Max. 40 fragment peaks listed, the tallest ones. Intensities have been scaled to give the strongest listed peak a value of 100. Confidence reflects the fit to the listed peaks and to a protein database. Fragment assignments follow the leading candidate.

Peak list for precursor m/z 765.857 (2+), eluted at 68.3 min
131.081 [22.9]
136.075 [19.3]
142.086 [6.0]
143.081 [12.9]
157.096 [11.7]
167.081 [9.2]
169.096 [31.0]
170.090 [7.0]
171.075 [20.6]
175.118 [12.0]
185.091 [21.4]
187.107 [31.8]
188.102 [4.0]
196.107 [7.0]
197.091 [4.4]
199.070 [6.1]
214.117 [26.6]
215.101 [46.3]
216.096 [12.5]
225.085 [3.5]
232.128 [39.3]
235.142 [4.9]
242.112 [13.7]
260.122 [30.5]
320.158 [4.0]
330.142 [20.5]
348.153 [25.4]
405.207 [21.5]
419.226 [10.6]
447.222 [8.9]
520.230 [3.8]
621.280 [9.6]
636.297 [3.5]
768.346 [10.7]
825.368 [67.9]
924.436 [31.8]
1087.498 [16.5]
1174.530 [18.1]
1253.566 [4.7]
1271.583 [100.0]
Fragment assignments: 175.118 y1, 405.207 y3, 520.230 y4, 621.280 y5, 768.346 y6, 825.368 y7, 924.436 y8, 1087.498 y9, 1174.530 y10, 1271.583 y11, 636.297 y11^2+, 260.122 b2, 1253.566 y11-H2O, 242.112 b2-H2O, 131.081 a1, 232.128 a2, 157.096 internal VG, 167.081 internal PS-H2O, 185.091 internal PS, 320.158 internal YVG, 330.142 internal PSY-H2O, 348.153 internal PSY, 447.222 internal PSYV, 136.075 imm Y
Peptide call: [+57.0215]-TTPSYVGFTDTER
Confidence: leaning

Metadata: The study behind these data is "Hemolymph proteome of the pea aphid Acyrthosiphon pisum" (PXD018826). Sample source (organism): Acyrthosiphon pisum. The study asks whether facultative bacterial symbionts of the pea aphid affect phenoloxidase, a key innate immune enzyme, in hemolymph under normal and stressed conditions. For the proteomics part, cell-free hemolymph pooled from adults of one aphid clone was separated on 2D gels and major spots were identified by LC-MS/MS. Sample details: strain: LL01; material: hemolymph; extract: hemolymph supernatant, 2D gel spot, trypsin digest; fraction: 2D gel spot 7. Proteolytic enzyme: trypsin. The peptides were measured on Q Exactive.